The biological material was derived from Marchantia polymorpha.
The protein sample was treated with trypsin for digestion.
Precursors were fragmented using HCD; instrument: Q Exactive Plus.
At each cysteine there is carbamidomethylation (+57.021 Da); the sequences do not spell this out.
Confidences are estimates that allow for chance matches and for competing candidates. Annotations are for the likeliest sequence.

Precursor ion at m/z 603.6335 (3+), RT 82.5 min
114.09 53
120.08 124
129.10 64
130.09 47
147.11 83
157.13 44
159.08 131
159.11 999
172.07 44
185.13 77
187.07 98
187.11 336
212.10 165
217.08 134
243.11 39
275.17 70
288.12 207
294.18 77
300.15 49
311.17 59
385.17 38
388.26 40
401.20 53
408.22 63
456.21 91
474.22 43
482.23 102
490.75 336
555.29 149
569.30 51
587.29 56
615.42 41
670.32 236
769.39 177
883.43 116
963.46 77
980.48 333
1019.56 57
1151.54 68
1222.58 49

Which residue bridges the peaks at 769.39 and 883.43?
Gap of 114.04 observed, consistent with residue mass 114.04 for asparagine (N).

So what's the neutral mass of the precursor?
Neutral mass = 3 × (m/z − 1.00728) = 1807.879 Da.

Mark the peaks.
mz,ion
147.11,y1
294.18,y2
408.22,y3
555.29,y4
670.32,y5
769.39,y6
883.43,y7
980.48,y8
490.75,y8^2
1151.54,y10
1222.58,y11
187.11,b2
474.22,b5
129.10,y1-H2O
130.09,y1-NH3
963.46,y8-NH3
482.23,y8-NH3^2
385.17,b4-H2O
456.21,b5-H2O
569.30,b6-H2O
159.11,a2
157.13,int. AL-CO
159.08,int. DA-CO
172.07,int. GN
185.13,int. AL
187.07,int. DA
212.10,int. NP
217.08,int. TD
243.11,int. AGN
288.12,int. TDA
300.15,int. DAL
311.17,int. PNV
401.20,int. TDAL
120.08,F immonium

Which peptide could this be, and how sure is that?
#1 SVTDALAGNPNVDFNFK	99%

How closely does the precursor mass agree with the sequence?
Theoretical m/z 603.6320; mass error +2.5 ppm.